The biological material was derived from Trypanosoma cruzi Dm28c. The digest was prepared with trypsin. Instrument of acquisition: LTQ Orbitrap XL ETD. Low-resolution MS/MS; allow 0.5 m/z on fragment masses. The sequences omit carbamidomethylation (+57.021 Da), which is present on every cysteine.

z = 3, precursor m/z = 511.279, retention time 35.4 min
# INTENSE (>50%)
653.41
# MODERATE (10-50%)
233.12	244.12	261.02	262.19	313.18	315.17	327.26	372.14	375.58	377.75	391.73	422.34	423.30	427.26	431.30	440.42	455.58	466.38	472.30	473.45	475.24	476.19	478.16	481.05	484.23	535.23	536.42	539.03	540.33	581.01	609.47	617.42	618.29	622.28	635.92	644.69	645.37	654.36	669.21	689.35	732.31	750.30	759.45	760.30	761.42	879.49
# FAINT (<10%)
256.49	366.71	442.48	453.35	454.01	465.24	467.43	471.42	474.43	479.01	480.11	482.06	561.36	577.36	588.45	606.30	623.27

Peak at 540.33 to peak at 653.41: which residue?
The residue matching the gap of 113.08 is leucine or isoleucine (L/I), residue mass 113.08.

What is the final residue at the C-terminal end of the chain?
It is lysine (K).

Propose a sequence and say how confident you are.
GRNVIIEQSYGAPK (99%)

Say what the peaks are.
653.41  b6
540.33  b5
622.28  y6
644.69  b12^2
750.30  y7
535.23  y5
609.47  b11^2
391.73  b7^2
440.42  y8^2
372.14  y4
244.12  y2
654.36  b6 M+1
427.26  b4
315.17  y3
536.42  y5 M+1
581.01  b10^2
327.26  b6^2
375.58  y7^2
623.27  y6 M+1

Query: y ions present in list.
y2, y3, y4, y5, y6, y7 and y8.

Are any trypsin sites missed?
Missed sites: 1, after R2.